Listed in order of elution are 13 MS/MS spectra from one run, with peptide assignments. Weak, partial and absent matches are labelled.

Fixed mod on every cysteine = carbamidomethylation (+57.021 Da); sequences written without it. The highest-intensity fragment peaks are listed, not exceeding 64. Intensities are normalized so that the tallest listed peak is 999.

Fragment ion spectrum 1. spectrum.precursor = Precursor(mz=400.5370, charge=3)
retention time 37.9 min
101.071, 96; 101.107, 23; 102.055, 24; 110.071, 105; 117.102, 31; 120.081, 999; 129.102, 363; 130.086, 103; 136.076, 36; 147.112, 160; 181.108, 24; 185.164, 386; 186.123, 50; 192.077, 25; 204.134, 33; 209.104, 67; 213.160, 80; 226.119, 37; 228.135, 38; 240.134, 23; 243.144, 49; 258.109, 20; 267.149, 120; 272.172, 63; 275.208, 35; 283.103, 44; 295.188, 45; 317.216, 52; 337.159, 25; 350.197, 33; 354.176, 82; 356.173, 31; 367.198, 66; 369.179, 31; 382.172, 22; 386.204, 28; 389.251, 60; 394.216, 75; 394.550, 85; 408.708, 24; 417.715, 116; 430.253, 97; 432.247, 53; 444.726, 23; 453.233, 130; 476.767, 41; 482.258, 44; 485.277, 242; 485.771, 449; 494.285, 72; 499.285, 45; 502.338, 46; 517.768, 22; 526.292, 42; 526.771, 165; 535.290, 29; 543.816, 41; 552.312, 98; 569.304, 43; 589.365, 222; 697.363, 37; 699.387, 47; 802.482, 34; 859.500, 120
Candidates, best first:
1) QPGTYTYNKK - probable, 85%
Molecular formula: C54H82N14O17; Monoisotopic mass: 1198.5982 Da; Explained intensity: 17%; Species: Bacteroides thetaiotaomicron
Assignments: a1 = 101.071; immonium K = 101.107; y1-H2O = 129.102; y1-NH3 = 130.086; immonium Y = 136.076; y1 = 147.112; b2 = 226.119; y2 = 275.208; y3 = 389.251; y4-NH3 = 535.290; y4 = 552.312

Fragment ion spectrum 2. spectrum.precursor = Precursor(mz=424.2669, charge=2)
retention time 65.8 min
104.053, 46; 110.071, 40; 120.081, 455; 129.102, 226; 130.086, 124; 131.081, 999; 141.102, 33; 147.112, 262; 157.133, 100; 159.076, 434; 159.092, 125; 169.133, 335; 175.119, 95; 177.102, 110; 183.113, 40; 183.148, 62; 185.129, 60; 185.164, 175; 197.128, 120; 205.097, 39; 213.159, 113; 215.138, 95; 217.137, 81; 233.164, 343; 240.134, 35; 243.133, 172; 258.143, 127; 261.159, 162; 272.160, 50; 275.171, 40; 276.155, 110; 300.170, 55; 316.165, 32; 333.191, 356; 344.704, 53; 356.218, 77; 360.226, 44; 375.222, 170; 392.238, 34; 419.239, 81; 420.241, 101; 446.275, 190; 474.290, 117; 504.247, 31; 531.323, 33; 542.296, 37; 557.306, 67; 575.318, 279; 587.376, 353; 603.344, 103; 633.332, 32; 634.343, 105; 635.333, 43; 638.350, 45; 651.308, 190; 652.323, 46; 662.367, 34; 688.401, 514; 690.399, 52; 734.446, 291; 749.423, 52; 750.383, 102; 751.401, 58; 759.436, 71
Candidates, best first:
1) IFLVVEK - confident, 98%
Molecular formula: C42H70N8O10; Monoisotopic mass: 846.5215 Da; Explained intensity: 31%
Assignments: immonium F = 120.081; y1-H2O = 129.102; y1-NH3 = 130.086; y1 = 147.112; a2 = 233.164; y2-H2O = 258.143; b2 = 261.159; y2 = 276.155; int(FLV) = 360.226; y3 = 375.222; y4 = 474.290; y5 = 587.376; y6 = 734.446
Another precursor seems to contribute: SALEIWK (2+, m/z 423.74): b2 = 159.076; b3 = 272.160; y2 = 333.191; y3 = 446.275; y4 = 575.318; y5 = 688.401; y6 = 759.436

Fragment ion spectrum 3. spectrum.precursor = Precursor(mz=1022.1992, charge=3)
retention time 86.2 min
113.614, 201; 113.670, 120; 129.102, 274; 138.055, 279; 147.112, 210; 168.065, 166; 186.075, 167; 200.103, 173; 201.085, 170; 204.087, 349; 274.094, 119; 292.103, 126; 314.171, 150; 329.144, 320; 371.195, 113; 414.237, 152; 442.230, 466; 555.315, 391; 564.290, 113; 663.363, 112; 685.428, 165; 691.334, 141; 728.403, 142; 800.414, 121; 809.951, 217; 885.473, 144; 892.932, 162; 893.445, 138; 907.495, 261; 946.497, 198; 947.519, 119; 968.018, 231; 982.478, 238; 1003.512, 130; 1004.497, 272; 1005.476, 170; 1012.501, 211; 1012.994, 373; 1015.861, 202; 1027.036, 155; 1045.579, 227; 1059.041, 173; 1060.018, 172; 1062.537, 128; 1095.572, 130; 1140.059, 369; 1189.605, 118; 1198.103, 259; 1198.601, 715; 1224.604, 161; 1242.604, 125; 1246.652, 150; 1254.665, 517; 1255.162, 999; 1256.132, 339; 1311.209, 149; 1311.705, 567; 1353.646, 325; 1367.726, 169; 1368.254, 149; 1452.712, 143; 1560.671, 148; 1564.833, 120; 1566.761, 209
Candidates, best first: unknown

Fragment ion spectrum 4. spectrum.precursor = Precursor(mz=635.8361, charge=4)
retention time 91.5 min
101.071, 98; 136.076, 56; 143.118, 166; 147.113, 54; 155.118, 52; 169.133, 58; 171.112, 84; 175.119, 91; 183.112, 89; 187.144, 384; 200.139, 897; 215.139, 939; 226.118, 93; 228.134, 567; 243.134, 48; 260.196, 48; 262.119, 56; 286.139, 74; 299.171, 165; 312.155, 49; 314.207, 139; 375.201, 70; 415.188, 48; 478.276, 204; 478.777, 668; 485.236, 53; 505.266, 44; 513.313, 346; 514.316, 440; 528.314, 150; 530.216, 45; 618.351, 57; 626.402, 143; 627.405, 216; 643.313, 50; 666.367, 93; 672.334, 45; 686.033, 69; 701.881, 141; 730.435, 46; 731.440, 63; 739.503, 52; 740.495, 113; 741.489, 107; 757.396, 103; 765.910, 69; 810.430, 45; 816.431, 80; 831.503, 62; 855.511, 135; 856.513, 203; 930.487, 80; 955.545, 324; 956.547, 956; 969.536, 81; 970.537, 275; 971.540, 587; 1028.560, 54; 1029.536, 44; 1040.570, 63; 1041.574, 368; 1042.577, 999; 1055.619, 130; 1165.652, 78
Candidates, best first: no peptide assigned
A peptide near this m/z would explain some peaks: NLADDILPQLR (2+, m/z 634.35): y1 = 175.119; b2 = 228.134; b3 = 299.171; y4 = 513.313; y5 = 626.402; y8 = 969.536; y9 = 1040.570

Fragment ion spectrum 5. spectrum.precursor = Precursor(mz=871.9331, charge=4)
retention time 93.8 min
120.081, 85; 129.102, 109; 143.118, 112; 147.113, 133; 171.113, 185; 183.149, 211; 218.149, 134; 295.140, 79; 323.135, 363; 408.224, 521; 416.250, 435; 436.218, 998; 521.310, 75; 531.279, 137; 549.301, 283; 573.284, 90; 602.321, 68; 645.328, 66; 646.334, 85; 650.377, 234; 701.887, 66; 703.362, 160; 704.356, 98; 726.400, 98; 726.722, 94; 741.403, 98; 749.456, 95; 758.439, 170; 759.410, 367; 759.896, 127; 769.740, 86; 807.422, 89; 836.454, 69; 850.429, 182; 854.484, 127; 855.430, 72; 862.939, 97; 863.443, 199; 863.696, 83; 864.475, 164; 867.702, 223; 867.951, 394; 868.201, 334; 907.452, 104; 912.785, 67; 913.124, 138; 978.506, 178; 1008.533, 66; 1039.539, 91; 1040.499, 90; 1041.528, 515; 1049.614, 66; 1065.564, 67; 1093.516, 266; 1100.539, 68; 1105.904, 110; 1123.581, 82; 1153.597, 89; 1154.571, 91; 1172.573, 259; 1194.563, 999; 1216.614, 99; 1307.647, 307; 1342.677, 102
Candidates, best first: unknown

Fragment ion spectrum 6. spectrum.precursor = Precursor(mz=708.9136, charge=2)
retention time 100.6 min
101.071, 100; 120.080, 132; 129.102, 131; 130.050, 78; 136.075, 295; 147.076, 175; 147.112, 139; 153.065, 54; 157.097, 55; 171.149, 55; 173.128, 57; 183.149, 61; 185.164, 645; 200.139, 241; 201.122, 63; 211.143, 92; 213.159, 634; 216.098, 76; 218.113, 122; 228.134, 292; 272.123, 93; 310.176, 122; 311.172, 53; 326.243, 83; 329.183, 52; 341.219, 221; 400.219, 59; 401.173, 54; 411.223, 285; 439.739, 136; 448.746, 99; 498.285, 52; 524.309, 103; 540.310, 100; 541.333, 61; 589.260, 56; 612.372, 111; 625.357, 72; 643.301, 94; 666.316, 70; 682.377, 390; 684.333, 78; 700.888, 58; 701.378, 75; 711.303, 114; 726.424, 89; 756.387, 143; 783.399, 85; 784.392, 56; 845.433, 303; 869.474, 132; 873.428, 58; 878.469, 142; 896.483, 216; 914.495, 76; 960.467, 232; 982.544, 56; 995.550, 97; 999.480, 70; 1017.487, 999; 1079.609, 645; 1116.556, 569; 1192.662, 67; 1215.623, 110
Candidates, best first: unidentified

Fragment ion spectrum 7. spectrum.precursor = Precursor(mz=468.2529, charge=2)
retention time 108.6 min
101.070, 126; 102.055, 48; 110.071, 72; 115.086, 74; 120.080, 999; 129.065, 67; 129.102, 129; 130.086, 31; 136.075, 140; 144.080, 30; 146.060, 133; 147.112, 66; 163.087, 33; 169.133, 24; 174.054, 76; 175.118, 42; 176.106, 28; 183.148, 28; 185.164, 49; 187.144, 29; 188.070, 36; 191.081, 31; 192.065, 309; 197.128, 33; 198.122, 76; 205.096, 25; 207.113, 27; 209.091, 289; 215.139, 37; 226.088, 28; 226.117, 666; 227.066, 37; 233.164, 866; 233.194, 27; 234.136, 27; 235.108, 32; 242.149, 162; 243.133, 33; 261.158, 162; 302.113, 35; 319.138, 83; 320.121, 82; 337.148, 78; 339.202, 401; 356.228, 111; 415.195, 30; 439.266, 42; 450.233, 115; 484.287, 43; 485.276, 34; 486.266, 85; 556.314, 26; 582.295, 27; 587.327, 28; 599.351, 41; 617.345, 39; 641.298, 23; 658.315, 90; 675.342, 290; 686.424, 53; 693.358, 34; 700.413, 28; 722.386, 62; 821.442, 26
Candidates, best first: not identified

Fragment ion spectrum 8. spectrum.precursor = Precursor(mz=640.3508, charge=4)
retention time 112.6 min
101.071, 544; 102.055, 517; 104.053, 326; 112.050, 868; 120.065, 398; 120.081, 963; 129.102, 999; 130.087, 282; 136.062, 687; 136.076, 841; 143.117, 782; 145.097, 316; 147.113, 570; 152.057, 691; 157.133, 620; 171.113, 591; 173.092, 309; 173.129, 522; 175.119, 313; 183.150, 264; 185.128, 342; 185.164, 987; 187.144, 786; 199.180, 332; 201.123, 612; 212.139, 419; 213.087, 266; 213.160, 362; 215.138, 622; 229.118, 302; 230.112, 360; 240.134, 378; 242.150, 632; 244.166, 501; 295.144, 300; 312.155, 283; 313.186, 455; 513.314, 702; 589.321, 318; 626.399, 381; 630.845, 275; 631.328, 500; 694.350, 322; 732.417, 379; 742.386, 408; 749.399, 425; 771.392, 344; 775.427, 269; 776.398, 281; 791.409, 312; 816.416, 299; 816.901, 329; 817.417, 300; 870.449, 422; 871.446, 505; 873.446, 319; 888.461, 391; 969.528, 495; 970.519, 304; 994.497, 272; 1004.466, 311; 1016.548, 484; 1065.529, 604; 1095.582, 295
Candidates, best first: no peptide assigned

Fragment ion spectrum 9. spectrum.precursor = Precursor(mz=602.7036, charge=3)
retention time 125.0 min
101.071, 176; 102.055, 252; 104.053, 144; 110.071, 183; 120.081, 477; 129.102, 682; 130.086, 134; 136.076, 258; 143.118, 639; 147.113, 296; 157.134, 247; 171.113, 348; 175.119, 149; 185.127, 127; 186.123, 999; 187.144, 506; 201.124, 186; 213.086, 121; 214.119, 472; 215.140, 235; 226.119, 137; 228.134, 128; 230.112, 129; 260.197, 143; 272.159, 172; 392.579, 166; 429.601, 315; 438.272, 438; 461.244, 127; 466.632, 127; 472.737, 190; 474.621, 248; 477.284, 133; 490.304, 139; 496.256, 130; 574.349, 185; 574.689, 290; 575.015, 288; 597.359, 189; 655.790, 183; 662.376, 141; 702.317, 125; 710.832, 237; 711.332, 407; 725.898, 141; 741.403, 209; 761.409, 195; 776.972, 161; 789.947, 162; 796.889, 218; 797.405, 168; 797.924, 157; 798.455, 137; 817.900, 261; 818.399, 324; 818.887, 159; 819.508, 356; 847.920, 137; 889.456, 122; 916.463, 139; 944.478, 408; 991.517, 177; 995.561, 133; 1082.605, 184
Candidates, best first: not identified

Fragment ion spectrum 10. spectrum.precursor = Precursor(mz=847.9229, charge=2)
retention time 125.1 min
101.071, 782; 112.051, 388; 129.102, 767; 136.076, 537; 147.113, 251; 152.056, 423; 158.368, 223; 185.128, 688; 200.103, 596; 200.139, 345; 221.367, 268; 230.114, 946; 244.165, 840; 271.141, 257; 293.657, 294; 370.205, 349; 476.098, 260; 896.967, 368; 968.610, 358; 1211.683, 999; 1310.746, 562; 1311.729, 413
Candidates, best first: unidentified

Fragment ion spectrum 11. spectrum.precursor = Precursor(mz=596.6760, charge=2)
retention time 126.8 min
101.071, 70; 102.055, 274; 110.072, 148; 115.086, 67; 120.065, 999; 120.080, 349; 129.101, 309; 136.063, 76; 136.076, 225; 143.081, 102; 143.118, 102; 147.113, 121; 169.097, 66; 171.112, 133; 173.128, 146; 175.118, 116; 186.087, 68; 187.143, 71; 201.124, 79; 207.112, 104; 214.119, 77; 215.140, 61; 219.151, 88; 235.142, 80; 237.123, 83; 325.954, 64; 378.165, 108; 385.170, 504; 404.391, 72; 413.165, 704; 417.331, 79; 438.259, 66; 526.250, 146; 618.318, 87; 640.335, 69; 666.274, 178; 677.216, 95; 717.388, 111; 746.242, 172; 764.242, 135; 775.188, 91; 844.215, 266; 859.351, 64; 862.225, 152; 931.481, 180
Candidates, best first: unknown

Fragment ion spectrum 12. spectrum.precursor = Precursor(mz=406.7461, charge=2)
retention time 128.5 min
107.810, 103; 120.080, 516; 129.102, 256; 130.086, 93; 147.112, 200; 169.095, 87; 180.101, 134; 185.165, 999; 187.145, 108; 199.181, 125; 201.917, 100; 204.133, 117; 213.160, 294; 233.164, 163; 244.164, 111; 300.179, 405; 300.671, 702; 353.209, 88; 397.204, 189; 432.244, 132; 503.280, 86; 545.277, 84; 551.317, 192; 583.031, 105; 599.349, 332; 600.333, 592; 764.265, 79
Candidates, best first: unidentified

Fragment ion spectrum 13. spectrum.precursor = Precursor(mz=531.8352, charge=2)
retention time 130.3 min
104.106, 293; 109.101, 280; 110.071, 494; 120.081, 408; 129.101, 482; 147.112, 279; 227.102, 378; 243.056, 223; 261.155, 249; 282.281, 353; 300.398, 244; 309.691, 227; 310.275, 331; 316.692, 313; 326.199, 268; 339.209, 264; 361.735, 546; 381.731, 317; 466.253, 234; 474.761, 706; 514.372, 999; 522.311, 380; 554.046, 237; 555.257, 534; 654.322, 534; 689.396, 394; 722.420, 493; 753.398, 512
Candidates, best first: none found

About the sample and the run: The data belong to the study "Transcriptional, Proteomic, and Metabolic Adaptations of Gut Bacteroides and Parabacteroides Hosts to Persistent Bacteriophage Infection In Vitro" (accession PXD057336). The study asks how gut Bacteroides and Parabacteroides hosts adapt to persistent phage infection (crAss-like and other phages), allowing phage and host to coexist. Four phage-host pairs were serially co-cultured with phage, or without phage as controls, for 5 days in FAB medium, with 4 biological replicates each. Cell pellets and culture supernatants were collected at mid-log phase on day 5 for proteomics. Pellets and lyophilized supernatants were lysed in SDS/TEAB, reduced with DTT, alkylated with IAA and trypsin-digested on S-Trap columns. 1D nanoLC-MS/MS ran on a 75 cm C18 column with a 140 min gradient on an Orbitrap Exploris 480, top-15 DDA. For digestion, trypsin was used. Data were collected with HCD fragmentation on Orbitrap Exploris 480.